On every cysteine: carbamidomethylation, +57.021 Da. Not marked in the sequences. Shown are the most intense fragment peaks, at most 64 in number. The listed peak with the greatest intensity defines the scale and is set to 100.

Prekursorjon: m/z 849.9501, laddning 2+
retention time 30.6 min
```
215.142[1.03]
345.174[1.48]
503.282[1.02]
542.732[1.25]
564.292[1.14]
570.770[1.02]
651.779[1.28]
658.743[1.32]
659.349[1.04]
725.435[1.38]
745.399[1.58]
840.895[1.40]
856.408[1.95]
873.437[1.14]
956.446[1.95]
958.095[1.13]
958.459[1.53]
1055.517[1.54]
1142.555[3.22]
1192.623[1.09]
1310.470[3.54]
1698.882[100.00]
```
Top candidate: LVSEKSVTGSFGQGFR (0.90)
Formula: C75H119N21O24; Theoretical neutral mass: 1697.8737 Da; Cleavages seen: 5 of 15; From protein: Outer membrane protein beta-barrel domain-containing protein (Fjoh_1311, A5FKD0); Neutral mass: 1697.886 Da; Stretches of unproven order: L1-K5, T8-F11, Q13-R16
Labelled peaks:
ion	m/z
y5	564.29
y9	956.45
y10	1055.52
y11	1142.56
b12	1192.62
precursor	1698.88

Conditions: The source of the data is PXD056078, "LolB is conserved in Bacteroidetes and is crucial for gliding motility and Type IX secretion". Biological source: Flavobacterium johnsoniae. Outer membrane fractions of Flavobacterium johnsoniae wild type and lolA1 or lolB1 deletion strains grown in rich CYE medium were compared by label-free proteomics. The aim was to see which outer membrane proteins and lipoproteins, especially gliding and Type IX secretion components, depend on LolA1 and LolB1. Digestion enzyme: trypsin. Instrument for these spectra: timsTOF Pro.